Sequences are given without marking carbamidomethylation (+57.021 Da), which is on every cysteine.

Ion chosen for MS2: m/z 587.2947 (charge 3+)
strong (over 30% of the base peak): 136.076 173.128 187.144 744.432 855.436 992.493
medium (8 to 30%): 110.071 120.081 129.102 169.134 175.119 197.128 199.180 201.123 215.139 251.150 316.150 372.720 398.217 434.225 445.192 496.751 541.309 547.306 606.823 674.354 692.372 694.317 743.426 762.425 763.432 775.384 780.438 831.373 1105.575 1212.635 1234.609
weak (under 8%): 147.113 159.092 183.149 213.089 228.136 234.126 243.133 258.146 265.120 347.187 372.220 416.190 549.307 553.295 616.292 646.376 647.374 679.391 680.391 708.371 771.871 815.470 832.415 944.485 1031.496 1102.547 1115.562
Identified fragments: 175.12 -> y1 +R, 694.32 -> y6, 831.37 -> y7 +H, 416.19 -> y7^2, 1031.50 -> y9 +SL, 1102.55 -> y10 +A, 616.29 -> y11^2 +E, 201.12 -> b2 +SL, 771.87 -> y14-17^2, 173.13 -> a2, 110.07 -> H immonium
First choice: SLQSLEASLHAMESTR
Match confidence: probable
Calculated mass: 1758.8570 Da
Precursor mass error: +3.0 ppm
Matched intensity: 16%
Bonds covered: 7 of 15
Protein match: Structural maintenance of chromosomes protein 3 (SMC3, O97594)
Organism: Bos taurus
Measured neutral mass: 1758.862 Da
Order not fixed by the main ion series: S1-L2, Q3-L5, S8-L9, A11-T15
Likely interfering peptide: IHFPLATYAPVISAEK, 3+, precursor 586.33. Ions: 147.11 -> y1, 251.15 -> b2, 398.22 -> b3, 434.23 -> y4, 547.31 -> y5, 646.38 -> y6, 679.39 -> b6, 743.43 -> y7, 780.44 -> b7

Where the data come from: The specimen is from Bos taurus. Conditions of this sample: strain: Holstein; material: rumen epithelium. Proteolysis: trypsin. Spectra were acquired by HCD fragmentation; the instrument was Q Exactive HF.